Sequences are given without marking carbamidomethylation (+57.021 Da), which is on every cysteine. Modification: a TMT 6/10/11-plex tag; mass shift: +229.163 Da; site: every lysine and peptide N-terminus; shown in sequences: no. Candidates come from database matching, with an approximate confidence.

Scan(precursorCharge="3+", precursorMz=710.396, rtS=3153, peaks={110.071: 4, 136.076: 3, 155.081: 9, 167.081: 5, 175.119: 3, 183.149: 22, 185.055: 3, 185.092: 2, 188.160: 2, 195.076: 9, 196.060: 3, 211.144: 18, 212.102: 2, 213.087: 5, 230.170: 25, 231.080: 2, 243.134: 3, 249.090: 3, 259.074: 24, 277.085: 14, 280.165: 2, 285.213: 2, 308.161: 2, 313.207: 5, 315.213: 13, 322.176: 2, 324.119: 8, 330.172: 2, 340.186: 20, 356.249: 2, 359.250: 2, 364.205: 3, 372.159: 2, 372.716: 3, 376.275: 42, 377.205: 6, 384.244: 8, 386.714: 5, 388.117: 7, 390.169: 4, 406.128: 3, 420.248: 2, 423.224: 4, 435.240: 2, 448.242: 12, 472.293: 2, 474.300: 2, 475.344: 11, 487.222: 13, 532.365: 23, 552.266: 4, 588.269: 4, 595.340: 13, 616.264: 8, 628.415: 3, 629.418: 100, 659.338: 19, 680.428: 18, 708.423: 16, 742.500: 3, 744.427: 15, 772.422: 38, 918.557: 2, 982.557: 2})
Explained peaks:
mz,ion
376.275,y1 +K
475.344,y2 +V
532.365,y3 +G
629.418,y4 +P
315.213,y4^2+
742.500,y5 +L
377.205,b1 +M(ox)
448.242,b2 +A
659.338,b4 +PN
772.422,b5 +I
982.557,b7 +PL
359.250,y1-NH3
384.244,b2-CH4SO
595.340,b4-CH4SO
708.423,b5-CH4SO
918.557,b7-CH4SO
420.248,a2
744.427,a5
155.081,internal-PG
183.149,internal-IP-CO
211.144,internal-IP
212.102,internal-PN
243.134,internal-LE
249.090,internal-EM(ox)-CO
259.074,internal-EM(ox)-H2O
277.085,internal-EM(ox)
322.176,internal-PLE-H2O
340.186,internal-PLE
372.159,internal-LEM(ox)-H2O
388.117,internal-EM(ox)E-H2O
390.169,internal-LEM(ox)
406.128,internal-EM(ox)E
487.222,internal-PLEM(ox)
616.264,internal-PLEM(ox)E
230.170,intact tag
Ranked matches:
- M(ox)APNIPLEM(ox)ELPGVK | firm
Chemical formula: C89[13C]8H163N19[15N]2O27S2
Matched intensity: 82%
Backbone bonds with an ion: 10 of 14
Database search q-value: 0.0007
Protein match: PDZ and LIM domain protein 3 (Pdlim3, A0A1B0GSX6)
Protein's organism: Mus musculus
Stretches of unproven order: P3-N4, P6-L7, E8-E10

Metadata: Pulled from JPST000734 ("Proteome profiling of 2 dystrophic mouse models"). The sample originates from Mus musculus. Conditions of this sample: strain: C57BL/6 background; material: tibialis anterior muscle; health: mixed: healthy and Duchenne muscular dystrophy models; multiplexed genotypes: wild type, mdx, mdx52 (3 mice each); fraction: IEF fraction 59. The digest was prepared with trypsin. MS instrument: Q Exactive | fragmentation: HCD.